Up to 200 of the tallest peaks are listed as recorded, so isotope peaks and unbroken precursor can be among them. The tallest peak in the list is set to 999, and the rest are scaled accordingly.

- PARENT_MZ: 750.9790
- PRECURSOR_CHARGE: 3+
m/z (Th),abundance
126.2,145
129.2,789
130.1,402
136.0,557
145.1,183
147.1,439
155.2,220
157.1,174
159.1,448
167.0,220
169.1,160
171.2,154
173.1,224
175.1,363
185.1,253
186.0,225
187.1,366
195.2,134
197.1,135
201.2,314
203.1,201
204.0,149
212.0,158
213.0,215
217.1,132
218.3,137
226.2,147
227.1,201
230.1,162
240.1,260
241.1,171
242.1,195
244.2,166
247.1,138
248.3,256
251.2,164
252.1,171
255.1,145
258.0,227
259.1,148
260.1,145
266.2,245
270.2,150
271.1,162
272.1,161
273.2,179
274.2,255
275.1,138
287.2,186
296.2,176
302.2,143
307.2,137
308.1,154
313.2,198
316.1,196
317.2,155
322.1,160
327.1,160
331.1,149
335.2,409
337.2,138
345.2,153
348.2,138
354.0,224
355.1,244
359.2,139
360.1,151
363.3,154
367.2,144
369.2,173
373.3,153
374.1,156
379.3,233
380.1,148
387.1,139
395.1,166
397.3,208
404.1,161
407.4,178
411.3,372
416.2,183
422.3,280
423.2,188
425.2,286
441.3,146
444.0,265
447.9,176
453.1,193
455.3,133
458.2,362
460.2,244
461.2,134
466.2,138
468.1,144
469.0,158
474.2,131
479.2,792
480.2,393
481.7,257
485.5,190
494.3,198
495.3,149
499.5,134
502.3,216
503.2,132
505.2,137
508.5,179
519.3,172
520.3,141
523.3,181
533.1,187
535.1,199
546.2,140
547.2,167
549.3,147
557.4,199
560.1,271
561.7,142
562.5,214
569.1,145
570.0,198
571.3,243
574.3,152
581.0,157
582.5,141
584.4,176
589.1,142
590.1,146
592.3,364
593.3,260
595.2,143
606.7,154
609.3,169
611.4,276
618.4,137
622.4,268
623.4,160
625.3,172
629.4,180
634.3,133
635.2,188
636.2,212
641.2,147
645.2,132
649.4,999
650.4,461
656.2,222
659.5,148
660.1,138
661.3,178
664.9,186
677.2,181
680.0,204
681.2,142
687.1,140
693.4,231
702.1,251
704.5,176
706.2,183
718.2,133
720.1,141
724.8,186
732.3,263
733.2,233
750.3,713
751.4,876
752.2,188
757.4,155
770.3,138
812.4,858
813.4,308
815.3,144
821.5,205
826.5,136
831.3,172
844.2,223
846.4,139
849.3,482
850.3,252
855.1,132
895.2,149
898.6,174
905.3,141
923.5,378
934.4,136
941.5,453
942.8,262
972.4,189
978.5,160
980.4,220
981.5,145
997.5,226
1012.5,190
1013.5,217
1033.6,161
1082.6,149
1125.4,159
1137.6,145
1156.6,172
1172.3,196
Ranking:
1. VSTHS(+79.97)QEMDSGAEYGIGSSTK	70%
2. VST(+79.97)HSQEMDSGAEYGIGSSTK	20%
3. VS(+79.97)THSQEMDSGAEYGIGSSTK	5%
The doubt is over which residue is modified.
From protein: Traf2 and NCK-interacting protein kinase (Tnik, P83510)
Protein positions: 913-933
Ion assignments, taking the likeliest candidate:
mz,ion
649.4,y(7)
812.4,y(8)
479.2,y(5)
129.2,y(1)-H2O
136.0,immonium Y
849.3,b(7)
650.4,y(7) isotope
941.5,y(9)
159.1,a(2)
147.1,y(1)
335.2,y(3)
187.1,b(2)
592.3,y(6)
813.4,y(8) isotope
425.2,b(4)
422.3,y(4)
248.3,y(2)
850.3,b(7) isotope
980.4,b(8)
1012.5,y(10)
1156.6,y(12)
831.3,b(7)-H2O
169.1,b(2)-H2O
981.5,b(8) isotope

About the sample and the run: The biological material was derived from Mus musculus. The mass spectrometer used for acquisition was Orbitrap Fusion Lumos. Expect fragment mass errors of up to 0.5 m/z.